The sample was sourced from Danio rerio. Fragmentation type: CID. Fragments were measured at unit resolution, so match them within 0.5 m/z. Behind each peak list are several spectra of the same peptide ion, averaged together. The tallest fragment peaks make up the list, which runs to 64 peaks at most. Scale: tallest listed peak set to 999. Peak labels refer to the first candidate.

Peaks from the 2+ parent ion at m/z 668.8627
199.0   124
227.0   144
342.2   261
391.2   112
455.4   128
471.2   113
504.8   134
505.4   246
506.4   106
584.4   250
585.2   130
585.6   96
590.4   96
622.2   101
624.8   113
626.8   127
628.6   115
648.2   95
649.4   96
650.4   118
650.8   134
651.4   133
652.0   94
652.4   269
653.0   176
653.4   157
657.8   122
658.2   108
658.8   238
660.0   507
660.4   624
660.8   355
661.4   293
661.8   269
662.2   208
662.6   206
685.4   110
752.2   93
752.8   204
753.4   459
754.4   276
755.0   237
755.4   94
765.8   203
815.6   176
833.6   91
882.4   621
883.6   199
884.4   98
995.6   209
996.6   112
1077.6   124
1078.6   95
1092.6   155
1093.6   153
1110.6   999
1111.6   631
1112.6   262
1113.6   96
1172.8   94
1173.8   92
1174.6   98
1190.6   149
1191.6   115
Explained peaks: 391.2 = y3 +MLK, 505.4 = y4 +N, 652.4 = y5 +F, 753.4 = y6 +T, 882.4 = y7 +E, 995.6 = y8 +L, 1110.6 = y9 +D, 342.2 = b3 +IID, 455.4 = b4 +L, 584.4 = b5 +E, 685.4 = b6 +T, 1077.6 = b9 +FNM, 1190.6 = b10 +L, 1092.6 = y9-H2O, 660.0 = precursor-H2O++, 506.4 = y4 M+1, 754.4 = y6 M+1, 883.6 = y7 M+1, 996.6 = y8 M+1, 1078.6 = b9 M+1, 1111.6 = y9 M+1, 1191.6 = b10 M+1
Assignment: IIDLETFNMLK, probability 0.99
Mods: none; Elemental formula: C61H101N13O18S; Bonds covered: 9 of 10; Residues the ladder does not order: none